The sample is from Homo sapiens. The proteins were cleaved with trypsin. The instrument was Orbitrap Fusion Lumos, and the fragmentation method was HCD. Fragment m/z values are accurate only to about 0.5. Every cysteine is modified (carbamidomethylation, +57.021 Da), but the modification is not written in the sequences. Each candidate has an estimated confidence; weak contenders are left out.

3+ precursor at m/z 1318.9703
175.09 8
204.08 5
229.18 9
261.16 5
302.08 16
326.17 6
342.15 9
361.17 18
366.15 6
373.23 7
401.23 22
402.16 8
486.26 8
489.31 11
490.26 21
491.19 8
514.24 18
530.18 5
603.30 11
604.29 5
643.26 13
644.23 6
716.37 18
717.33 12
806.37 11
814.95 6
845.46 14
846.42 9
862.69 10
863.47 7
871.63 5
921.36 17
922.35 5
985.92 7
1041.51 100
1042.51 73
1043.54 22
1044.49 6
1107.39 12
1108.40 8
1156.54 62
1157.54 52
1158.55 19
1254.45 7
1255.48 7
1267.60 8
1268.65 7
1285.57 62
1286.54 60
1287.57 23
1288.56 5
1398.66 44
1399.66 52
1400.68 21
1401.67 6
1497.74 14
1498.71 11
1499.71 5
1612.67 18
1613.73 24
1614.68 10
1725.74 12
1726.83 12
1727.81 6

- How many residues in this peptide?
  35 amino acid residues.

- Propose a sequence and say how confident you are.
  GDEVIEYDGEFSADTIVEFLLDVLEDPVELIEGER
Estimated probability: 0.99
Not ruled out: none in contention

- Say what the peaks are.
  175.09	y(1)
361.17	y(3)
490.26	y(4)
603.30	y(5)
716.37	y(6)
845.46	y(7)
1041.51	y(9)
1156.54	y(10)
1285.57	y(11)
1398.66	y(12)
1497.74	y(13)
1612.67	y(14)
1725.74	y(15)
302.08	b(3)
401.23	b(4)
514.24	b(5)
643.26	b(6)
806.37	b(7)
921.36	b(8)
1107.39	b(10)
1254.45	b(11)
814.95	b(15)++
985.92	b(18)++
1267.60	y(11)-H2O
373.23	a(4)
486.26	a(5)
402.16	b(4) M+1
491.19	y(4) M+1
604.29	y(5) M+1
644.23	b(6) M+1
846.42	y(7) M+1
922.35	b(8) M+1
1042.51	y(9) M+1
1108.40	b(10) M+1
1157.54	y(10) M+1
1255.48	b(11) M+1
1286.54	y(11) M+1
1498.71	y(13) M+1
1726.83	y(15) M+1

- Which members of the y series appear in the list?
  y1, y3, y4, y5, y6, y7, y9, y10, y11, y12, y13, y14 and y15.

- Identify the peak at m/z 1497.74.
  m/z 1497.74 is labelled y(13), which refers to the last 13 residues (VLEDPVELIEGER), charge 1+.